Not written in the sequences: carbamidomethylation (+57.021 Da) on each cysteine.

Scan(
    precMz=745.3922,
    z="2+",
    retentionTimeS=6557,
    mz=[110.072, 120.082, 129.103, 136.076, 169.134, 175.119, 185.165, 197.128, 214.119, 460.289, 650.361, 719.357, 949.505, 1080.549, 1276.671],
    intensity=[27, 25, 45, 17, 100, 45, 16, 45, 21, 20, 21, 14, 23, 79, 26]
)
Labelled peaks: {"175.119": "y1", "650.361": "y6", "949.505": "y9", "1080.549": "y10", "1276.671": "y12", "214.119": "b2", "169.134": "internal PV-CO", "197.128": "internal PV", "136.076": "Imm-Y"}
Proposed peptide: VNPVMDALYALGAR (0.90)
PTMs: none
Precursor mass error: -4.0 ppm
Intensity explained: 72%
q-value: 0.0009

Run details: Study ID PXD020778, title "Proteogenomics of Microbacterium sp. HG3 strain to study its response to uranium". organism=Microbacterium sp. Sample details: strain: HG3. The enzyme used for digestion was trypsin. MS used: Q Exactive HF.